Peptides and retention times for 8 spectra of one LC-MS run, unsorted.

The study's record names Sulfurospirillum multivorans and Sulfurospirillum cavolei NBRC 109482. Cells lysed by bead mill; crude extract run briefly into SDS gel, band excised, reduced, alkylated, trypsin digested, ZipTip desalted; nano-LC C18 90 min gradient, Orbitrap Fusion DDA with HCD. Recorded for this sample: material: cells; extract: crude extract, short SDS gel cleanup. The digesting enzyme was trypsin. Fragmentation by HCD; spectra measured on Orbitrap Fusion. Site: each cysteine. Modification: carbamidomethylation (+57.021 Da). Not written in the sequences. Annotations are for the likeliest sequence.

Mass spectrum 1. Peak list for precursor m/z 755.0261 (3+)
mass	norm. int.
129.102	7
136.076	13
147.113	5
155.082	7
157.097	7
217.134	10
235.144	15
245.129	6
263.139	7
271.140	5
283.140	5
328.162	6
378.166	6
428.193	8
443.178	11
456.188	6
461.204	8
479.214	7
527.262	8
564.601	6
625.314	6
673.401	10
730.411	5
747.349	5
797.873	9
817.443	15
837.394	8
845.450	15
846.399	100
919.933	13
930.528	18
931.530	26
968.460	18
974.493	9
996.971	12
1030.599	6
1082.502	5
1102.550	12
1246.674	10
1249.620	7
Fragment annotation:
147.113,y1
673.401,y5
845.450,y7
974.493,y8
1102.550,y10
1249.620,y11
625.314,y11^2+
747.349,y13^2+
797.873,y14^2+
846.399,y15^2+
919.933,y16^2+
968.460,y17^2+
996.971,y18^2+
1082.502,y20^2+
157.097,b2
271.140,b3
328.162,b4
837.394,y15-H2O^2+
129.102,a2
155.082,internal GP
217.134,internal PF-CO
245.129,internal PF
443.178,internal PTED
Best candidate: VGNGPFPTEDFGAEGDQLREK - very high
Retention time: 50.7 min

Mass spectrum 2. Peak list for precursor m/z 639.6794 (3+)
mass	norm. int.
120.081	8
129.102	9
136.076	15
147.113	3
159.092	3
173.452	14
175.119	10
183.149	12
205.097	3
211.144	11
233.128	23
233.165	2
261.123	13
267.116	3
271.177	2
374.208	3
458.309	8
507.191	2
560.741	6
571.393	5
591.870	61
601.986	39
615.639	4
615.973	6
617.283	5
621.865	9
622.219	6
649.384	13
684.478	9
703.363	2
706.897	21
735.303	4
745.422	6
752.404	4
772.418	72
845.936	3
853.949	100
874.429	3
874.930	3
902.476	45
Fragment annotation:
175.119,y1
458.309,y4
571.393,y5
684.478,y6
591.870,y10^2+
649.384,y11^2+
706.897,y12^2+
772.418,y13^2+
853.949,y14^2+
902.476,y15^2+
601.986,y15^3+
211.144,b2
374.208,b3
735.303,b6
617.283,b10^2+
271.177,y2-NH3
183.149,a2
233.128,internal PY-CO
261.123,internal PY
507.191,internal PYMD
622.219,internal PYMDD
136.076,imm(Y)
Best candidate: LPYMDDLRNDLIAVIR - very high
Retention time: 83.9 min

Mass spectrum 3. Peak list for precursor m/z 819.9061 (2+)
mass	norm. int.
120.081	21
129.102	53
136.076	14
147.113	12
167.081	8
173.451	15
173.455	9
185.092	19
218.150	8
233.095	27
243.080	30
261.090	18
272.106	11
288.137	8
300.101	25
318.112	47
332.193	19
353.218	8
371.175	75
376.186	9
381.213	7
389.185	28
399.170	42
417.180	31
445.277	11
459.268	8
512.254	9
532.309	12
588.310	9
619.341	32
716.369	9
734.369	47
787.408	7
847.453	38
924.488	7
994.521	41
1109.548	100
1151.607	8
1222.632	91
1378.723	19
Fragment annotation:
147.113,y1
218.150,y2
332.193,y3
445.277,y4
532.309,y5
619.341,y6
734.369,y7
847.453,y8
994.521,y9
1109.548,y10
1222.632,y11
1378.723,y13
261.090,b2
318.112,b3
417.180,b4
129.102,y1-H2O
243.080,b2-H2O
300.101,b3-H2O
399.170,b4-H2O
512.254,b5-H2O
233.095,a2
389.185,a4
288.137,internal MGV
376.186,internal IDF
120.081,imm(F)
Best candidate: EMGVIDFLDSSLNAK - very high
Retention time: 82.2 min

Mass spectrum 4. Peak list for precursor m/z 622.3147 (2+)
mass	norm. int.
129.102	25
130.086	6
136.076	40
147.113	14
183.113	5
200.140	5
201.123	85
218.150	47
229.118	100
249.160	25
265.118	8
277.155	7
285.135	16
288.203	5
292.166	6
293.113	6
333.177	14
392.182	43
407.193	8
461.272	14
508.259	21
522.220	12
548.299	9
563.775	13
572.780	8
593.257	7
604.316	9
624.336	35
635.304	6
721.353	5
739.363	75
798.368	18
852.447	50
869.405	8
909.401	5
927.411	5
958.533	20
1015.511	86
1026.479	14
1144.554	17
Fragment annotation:
147.113,y1
218.150,y2
333.177,y3
461.272,y4
624.336,y5
739.363,y6
852.447,y7
1015.511,y8
508.259,y8^2+
1144.554,y9
572.780,y9^2+
229.118,b2
392.182,b3
1026.479,b8
129.102,y1-H2O
130.086,y1-NH3
200.140,y2-H2O
721.353,y6-H2O
563.775,y9-H2O^2+
201.123,a2
249.160,internal YI-CO
265.118,internal EY-CO
277.155,internal YI
292.166,internal YK
293.113,internal EY
407.193,internal DYK
522.220,internal DYKD
136.076,imm(Y)
Best candidate: VEYIDYKDAK - very high
Retention time: 28.8 min

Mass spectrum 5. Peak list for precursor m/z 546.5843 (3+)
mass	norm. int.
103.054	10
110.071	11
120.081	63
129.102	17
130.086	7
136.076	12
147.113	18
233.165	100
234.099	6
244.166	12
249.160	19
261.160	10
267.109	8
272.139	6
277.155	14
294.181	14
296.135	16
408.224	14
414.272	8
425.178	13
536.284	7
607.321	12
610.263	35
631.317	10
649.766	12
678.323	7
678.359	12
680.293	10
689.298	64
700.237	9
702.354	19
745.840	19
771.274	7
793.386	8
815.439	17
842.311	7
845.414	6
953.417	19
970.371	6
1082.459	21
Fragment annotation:
147.113,y1
294.181,y2
408.224,y3
536.284,y4
607.321,y5
678.359,y6
793.386,y7
953.417,y8
1082.459,y9
610.263,y10^2+
689.298,y12^2+
745.840,y13^2+
261.160,b2
129.102,y1-H2O
130.086,y1-NH3
277.155,y2-NH3
680.293,y12-H2O^2+
233.165,a2
267.109,internal HE
296.135,internal GTH
425.178,internal GTHE
110.071,imm(H)
120.081,imm(F)
Best candidate: FIGTHECDAAQNFK - very high
Retention time: 35.4 min

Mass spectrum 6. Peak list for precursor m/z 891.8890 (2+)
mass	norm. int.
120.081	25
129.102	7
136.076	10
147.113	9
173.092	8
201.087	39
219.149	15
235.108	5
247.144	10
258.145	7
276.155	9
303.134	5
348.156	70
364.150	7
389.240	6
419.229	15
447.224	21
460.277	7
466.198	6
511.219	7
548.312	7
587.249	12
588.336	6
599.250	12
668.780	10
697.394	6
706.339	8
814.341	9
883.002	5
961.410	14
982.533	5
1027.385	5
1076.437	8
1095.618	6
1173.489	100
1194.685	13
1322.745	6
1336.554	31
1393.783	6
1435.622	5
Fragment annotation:
147.113,y1
276.155,y2
599.250,y4
814.341,y6
961.410,y7
1076.437,y8
1173.489,y9
587.249,y9^2+
1336.554,y10
668.780,y10^2+
1435.622,y11
201.087,b2
348.156,b3
447.224,b4
129.102,y1-H2O
258.145,y2-H2O
173.092,a2
419.229,a4
219.149,internal FV-CO
235.108,internal FS
247.144,internal FV
120.081,imm(F)
136.076,imm(Y)
Best candidate: AEFVYPDFSQCYEK - very high
Retention time: 59.8 min

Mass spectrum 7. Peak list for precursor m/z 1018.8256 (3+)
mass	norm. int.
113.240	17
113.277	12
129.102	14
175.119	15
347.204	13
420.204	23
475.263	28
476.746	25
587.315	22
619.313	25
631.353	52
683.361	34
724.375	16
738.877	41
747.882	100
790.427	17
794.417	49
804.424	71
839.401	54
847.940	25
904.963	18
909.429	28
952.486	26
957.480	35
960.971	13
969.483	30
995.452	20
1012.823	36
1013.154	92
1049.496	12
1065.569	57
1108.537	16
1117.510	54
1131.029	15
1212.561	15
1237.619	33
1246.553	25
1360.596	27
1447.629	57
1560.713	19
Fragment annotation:
175.119,y1
347.204,y3
475.263,y4
631.353,y6
794.417,y7
957.480,y8
1117.510,y9
1246.553,y10
1360.596,y11
1447.629,y12
1560.713,y13
909.429,y15^2+
995.452,y17^2+
1108.537,y19^2+
587.315,b5
724.375,b6
839.401,b7
420.204,b7^2+
952.486,b8
476.746,b8^2+
1065.569,b9
1237.619,b11
619.313,b11^2+
683.361,b12^2+
747.882,b13^2+
804.424,b14^2+
847.940,b15^2+
904.963,b16^2+
969.483,b17^2+
1049.496,b18^2+
1131.029,b19^2+
1212.561,b20^2+
738.877,b13-H2O^2+
960.971,b17-NH3^2+
1012.823,prec-H2O^3+
1013.154,prec-NH3^3+
Best candidate: STRIEHDLIGDKEISNECYYGVQTAR - very high
Retention time: 48.5 min

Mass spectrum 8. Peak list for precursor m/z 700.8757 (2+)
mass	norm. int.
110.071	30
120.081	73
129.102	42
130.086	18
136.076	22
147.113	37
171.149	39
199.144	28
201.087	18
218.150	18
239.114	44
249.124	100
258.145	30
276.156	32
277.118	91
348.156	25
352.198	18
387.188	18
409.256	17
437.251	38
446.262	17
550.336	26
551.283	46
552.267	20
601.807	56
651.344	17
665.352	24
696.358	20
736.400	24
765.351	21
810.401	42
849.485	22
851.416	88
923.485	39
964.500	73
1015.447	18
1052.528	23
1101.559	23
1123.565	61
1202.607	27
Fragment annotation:
147.113,y1
276.156,y2
552.267,y4
665.352,y5
851.416,y7
964.500,y8
1101.559,y9
551.283,y9^2+
1202.607,y10
601.807,y10^2+
651.344,y11^2+
199.144,b2
437.251,b4
550.336,b5
736.400,b7
849.485,b8
129.102,y1-H2O
130.086,y1-NH3
258.145,y2-H2O
387.188,y3-H2O
171.149,a2
409.256,a4
239.114,internal TH
352.198,internal THI
110.071,imm(H)
120.081,imm(F)
Best candidate: VVTHIADIFEEK - very high
Further peaks fit a co-eluting peptide: FEAELNSYVEAK, charge 2, m/z 700.34; its peaks: y2 218.150, b2 277.118, b3 348.156, y4 446.262, y6 696.358, y7 810.401, y8 923.485, y9 1052.528, y10 1123.565
Retention time: 49.7 min